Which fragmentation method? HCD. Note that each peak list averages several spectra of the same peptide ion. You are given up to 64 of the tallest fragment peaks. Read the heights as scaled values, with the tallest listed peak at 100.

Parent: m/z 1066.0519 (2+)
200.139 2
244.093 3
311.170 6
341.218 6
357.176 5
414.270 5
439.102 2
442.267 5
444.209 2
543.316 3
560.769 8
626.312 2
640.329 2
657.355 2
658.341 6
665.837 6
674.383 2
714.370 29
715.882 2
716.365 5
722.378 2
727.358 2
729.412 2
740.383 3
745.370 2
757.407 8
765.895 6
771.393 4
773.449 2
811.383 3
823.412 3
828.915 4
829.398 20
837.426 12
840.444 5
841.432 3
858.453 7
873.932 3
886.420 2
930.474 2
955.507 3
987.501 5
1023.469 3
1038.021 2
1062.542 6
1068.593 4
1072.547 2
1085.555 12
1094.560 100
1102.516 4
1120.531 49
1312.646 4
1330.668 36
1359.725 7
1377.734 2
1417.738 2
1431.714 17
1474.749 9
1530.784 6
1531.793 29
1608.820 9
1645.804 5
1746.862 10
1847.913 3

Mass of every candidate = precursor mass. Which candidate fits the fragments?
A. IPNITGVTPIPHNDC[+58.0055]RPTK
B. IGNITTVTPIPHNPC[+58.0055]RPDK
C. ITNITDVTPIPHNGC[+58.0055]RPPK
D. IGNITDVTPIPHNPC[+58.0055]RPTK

C fits best.

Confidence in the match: almost certain
Labelled peaks: 341.218 [y3], 829.398 [y7], 442.267 [b4], 543.316 [b5], 658.341 [b6], 757.407 [b7], 858.453 [b8], 955.507 [b9], 1068.593 [b10], 311.170 [b3-H2O], 640.329 [b6-H2O], 740.383 [b7-NH3], 840.444 [b8-H2O], 841.432 [b8-NH3], 414.270 [a4], 729.412 [a7]